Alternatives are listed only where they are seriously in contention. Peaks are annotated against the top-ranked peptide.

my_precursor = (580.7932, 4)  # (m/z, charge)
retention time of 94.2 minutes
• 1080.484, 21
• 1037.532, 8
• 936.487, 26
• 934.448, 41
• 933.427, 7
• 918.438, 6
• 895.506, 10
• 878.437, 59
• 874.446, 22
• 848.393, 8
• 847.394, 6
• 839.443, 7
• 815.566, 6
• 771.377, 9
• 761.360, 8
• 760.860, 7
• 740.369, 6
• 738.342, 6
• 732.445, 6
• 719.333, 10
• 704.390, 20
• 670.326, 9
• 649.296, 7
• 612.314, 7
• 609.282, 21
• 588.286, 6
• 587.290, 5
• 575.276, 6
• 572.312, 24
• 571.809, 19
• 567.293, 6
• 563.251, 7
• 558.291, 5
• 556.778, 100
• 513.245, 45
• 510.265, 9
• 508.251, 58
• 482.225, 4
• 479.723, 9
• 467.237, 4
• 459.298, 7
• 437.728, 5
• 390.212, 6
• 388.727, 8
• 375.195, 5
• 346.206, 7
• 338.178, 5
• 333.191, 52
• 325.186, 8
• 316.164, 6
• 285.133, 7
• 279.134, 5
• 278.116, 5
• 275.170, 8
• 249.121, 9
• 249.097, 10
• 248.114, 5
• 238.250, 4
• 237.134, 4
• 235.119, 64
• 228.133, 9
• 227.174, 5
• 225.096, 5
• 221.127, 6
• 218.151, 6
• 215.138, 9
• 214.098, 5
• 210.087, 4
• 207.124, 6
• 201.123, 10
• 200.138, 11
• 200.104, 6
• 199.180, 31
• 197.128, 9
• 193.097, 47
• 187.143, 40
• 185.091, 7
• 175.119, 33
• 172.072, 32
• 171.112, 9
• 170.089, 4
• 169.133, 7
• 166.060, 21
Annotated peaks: 218.151 is y2+ | 275.170 is y3+ | 346.206 is y4+ | 704.390 is y8+ | 878.437 is y9+ | 508.251 is y10++ | 556.778 is y11++ | 172.072 is b2+ | 200.138 is y2-H2O+ | 201.123 is y2-NH3+ | 200.104 is internal-AGA | 325.186 is internal-PVQ | 513.245 is internal-HFLD
Proposed sequence: GNTPVQVHFLDPHC[+71.0371]SASLAGAK
Probability correct: 40%

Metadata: The sample under study is from Mus musculus. Sample conditions: strain: Pkd1 flox/flox; Pax8rtTA; TetOCre; material: primary kidney cell culture; extract: anti-Anks3 immunoprecipitate, 75 kDa gel band. Digestion enzyme: trypsin. Spectrometer: Q Exactive Plus.